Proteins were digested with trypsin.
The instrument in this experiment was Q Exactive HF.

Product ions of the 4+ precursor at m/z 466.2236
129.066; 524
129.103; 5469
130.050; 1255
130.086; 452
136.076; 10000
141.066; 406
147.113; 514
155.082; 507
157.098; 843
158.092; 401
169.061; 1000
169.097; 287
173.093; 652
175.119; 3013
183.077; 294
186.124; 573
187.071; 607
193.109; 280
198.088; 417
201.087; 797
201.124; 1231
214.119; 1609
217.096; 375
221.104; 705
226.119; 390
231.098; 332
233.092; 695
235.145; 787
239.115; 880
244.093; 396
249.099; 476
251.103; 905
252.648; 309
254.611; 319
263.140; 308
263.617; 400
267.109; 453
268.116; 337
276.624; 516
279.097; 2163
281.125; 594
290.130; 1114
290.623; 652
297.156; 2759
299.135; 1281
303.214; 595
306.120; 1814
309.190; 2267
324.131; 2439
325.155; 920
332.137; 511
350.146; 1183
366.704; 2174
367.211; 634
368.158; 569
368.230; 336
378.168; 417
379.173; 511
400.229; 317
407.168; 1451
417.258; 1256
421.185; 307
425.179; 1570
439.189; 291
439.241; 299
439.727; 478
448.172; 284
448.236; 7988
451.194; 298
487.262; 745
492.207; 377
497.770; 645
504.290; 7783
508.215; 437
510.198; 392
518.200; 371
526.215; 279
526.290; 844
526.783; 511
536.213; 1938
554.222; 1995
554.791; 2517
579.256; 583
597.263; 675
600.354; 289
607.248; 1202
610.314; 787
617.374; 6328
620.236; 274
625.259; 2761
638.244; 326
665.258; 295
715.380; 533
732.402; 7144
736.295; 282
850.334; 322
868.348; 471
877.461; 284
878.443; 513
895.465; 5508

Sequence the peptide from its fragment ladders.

Precursor (4+) at m/z 466.2236: neutral mass 1860.865 Da.

y series read C-terminus first; origin at water plus a proton (19.018):
y1 175.119: +156.101 = R
y2 303.214: +128.095 = K
y3 417.258: +114.044 = N
y4 504.290: +87.032 = S
y5 617.374: +113.084 = L/I
y6 732.402: +115.028 = D
y7 895.465: +163.063 = Y
From the final y ion to the full peptide (MH+): 966.41 = residues not identified by this step

b ladder as read from the N-terminus, with a proton (1.007) as the base:
b ion 187.071: +186.064 = maybe W, or A + D, or E + G; order not shown
b ion 324.131: +137.060 = H
b ion 425.179: +101.048 = T
b ion 554.222: +129.043 = E
b ion 625.259: +71.037 = A
b ion 868.348: +243.089 = maybe D + Q, or E + N, or G + W; order not shown

Between the cleavages of b 868.348 and y 895.465, by the precursor mass: 99.07 = V

Reading, N- to C-terminus: {186.064}HTEA{243.089}VYDLSNKR (unresolved stretches are given as masses). Each L may be isoleucine.

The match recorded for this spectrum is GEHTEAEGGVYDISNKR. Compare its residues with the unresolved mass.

GE weighs 186.064, for the gap of 186.064.
EGG weighs 243.086, for the gap of 243.089.
The peptide's calculated mass is 1860.860 Da.

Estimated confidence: 0.99
Annotation:
129.103,int(GV-CO)
136.076,immonium Y
157.098,int(GV)
158.092,y(1)-NH3
169.061,b(2)-H2O
173.093,int(EA-CO)
175.119,y(1)
183.077,int(EA-H2O)
187.071,b(2)
201.087,int(EA)
201.124,int(IS)
214.119,int(GGV)
221.104,int(HT-H2O)
231.098,int(TE)
235.145,int(VY-CO)
239.115,int(HT)
244.093,int(EGG)
249.099,int(EH-H2O)
251.103,int(YD-CO)
252.648,y(4)²⁺
263.140,int(VY)
267.109,int(EH)
279.097,int(YD)
303.214,y(2)
306.120,b(3)-H2O
309.190,y(5)²⁺
324.131,b(3)
350.146,int(EHT-H2O)
366.704,y(6)²⁺
368.158,int(EHT)
378.168,int(VYD)
400.229,y(3)-NH3
407.168,b(4)-H2O
417.258,y(3)
425.179,b(4)
439.727,y(7)-NH3²⁺
448.236,y(7)²⁺
487.262,y(4)-NH3
497.770,y(8)²⁺
504.290,y(4)
536.213,b(5)-H2O
554.222,b(5)
554.791,y(10)²⁺
597.263,a(6)
600.354,y(5)-NH3
607.248,b(6)-H2O
610.314,y(11)-H2O²⁺
617.374,y(5)
625.259,b(6)
715.380,y(6)-NH3
732.402,y(6)
736.295,b(7)-H2O
850.334,b(9)-H2O
868.348,b(9)
877.461,y(7)-H2O
878.443,y(7)-NH3
895.465,y(7)